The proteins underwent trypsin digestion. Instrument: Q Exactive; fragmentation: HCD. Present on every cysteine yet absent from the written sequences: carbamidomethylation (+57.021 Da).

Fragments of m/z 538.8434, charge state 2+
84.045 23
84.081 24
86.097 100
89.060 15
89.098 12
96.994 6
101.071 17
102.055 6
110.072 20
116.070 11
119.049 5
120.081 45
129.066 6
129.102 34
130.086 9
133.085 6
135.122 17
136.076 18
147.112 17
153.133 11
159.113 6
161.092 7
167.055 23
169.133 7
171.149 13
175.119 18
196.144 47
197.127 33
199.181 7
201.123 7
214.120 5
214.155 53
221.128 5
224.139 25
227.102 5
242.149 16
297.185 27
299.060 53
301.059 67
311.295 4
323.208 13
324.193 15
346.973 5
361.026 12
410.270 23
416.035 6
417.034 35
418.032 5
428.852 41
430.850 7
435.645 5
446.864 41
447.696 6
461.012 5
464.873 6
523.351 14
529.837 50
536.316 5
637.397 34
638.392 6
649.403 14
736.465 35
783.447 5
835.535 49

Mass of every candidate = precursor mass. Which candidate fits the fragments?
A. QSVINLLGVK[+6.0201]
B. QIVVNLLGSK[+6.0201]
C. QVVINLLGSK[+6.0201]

B

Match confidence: 99%
Interpreted peaks: 84.045 immonium Q-NH3, 86.097 immonium L/I, 101.071 a1, 135.122 y1-H2O, 153.133 y1, 214.155 a2, 224.139 b2-H2O, 242.149 b2, 297.185 y3, 323.208 b3-H2O, 324.193 b3-NH3, 410.270 y4, 523.351 y5, 529.837 parent-H2O++, 536.316 b5-H2O, 637.397 y6, 649.403 b6-H2O, 736.465 y7, 835.535 y8